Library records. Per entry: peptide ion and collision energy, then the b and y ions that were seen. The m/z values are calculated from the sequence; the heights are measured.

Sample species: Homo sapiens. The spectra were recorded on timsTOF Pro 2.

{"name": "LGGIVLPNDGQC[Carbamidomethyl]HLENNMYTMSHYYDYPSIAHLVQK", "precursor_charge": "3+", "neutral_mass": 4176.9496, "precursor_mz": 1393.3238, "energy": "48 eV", "mz_array": [275.171, 341.218, 440.287, 553.371, 695.420, 1155.652], "intensity_array": [999, 599, 829, 636, 448, 321], "annotation": ["y2", "b4", "b5", "b6", "y6", "y10"]}

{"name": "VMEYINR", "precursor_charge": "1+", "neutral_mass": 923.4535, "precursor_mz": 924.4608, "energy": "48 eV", "mz_array": [289.162, 360.159, 402.246, 523.222, 565.309, 694.352], "intensity_array": [999, 591, 396, 467, 296, 680], "annotation": ["y2", "b3", "y3", "b4", "y4", "y5"]}

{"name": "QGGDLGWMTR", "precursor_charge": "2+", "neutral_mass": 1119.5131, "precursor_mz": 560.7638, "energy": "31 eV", "mz_array": [276.167, 407.207, 593.286, 650.308, 763.392, 878.419, 935.440, 992.462], "intensity_array": [269, 783, 648, 999, 391, 355, 184, 567], "annotation": ["y2", "y3", "y4", "y5", "y6", "y7", "y8", "y9"]}